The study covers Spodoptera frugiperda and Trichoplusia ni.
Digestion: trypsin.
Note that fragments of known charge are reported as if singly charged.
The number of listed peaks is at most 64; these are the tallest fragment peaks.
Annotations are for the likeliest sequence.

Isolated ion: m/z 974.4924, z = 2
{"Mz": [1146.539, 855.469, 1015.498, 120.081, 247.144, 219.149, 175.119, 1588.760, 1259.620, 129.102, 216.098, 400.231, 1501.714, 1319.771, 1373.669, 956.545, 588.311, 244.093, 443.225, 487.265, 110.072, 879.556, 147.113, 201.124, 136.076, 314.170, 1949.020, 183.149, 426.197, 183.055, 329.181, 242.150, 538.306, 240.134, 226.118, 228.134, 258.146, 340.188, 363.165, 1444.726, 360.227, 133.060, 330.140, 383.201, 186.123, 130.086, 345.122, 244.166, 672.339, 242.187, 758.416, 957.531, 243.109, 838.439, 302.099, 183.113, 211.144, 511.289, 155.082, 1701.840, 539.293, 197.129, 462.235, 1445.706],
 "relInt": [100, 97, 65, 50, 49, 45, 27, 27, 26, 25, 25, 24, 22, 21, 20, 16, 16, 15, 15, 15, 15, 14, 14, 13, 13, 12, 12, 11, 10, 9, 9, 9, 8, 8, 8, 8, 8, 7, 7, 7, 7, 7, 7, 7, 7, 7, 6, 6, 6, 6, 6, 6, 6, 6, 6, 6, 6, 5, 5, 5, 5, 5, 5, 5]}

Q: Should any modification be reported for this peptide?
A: Yes (carbamidomethylation on C10).

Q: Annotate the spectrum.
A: immonium F (120.08); internal PG (155.08); y1+ (175.12); internal LS-H2O (183.11); internal LS (201.12); internal SGA (216.10); a2+ (219.15); internal PGA (226.12); internal NI (228.13); internal LSG-H2O (240.13); internal GAN (243.11); b2+ (247.14); internal LSG (258.15); internal LSGA (329.18); internal SGAN (330.14); b3+ (360.23); y4-NH3+ (383.20); y4+ (400.23); y5+ (487.27); y6+ (588.31); b7-NH3+ (672.34); y8+ (758.42); y9-NH3+ (838.44); y9+ (855.47); y10+ (1015.50); y11+ (1146.54); y12+ (1259.62); y13+ (1373.67); y15+ (1501.71); y16+ (1588.76); y17+ (1701.84)

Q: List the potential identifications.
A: FVLSGANIMC[+57.0215]PGLTSPGAR
Probability correct: 99%

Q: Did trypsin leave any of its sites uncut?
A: Missed sites: 0.